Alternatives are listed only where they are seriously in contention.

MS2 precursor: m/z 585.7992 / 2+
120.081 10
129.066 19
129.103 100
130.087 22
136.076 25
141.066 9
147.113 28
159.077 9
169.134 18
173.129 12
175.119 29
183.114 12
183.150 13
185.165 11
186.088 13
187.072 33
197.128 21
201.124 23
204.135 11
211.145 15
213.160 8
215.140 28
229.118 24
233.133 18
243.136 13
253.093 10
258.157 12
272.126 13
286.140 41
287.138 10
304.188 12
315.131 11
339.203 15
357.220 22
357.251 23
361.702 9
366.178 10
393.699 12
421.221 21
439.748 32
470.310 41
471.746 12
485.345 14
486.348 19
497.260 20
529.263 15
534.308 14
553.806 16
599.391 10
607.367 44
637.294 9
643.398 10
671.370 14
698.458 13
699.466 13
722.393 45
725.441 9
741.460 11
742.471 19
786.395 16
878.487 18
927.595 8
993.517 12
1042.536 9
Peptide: LDGVDHLVM(ox)R
Certainty: confident, 99%
Monoisotopic mass: 1169.5863 Da
Mass error: -2.1 ppm
Matched intensity: 40%
Assignments: 175.119 y1 +R; 421.221 y3 +VM(ox); 534.308 y4 +L; 671.370 y5 +H; 786.395 y6 +D; 393.699 y6^2+; 471.746 y8^2+ +GV; 529.263 y9^2+ +D; 229.118 b2 +LD; 286.140 b3 +G; 637.294 b6 +VDH; 258.157 y2-CH4SO; 470.310 y4-CH4SO; 607.367 y5-CH4SO; 722.393 y6-CH4SO; 361.702 y6-CH4SO^2+; 878.487 y8-CH4SO; 439.748 y8-CH4SO^2+; 993.517 y9-CH4SO; 497.260 y9-CH4SO^2+; 201.124 a2; 553.806 precursor-CH4SO^2+

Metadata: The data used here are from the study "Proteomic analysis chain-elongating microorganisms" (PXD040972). Experimental condition: organism: Clostridium kluyveri-dominated enrichment culture; material: cell pellet; medium: mineral medium. The sample was digested using trypsin. Acquisition details: instrument Q Exactive, fragmentation HCD.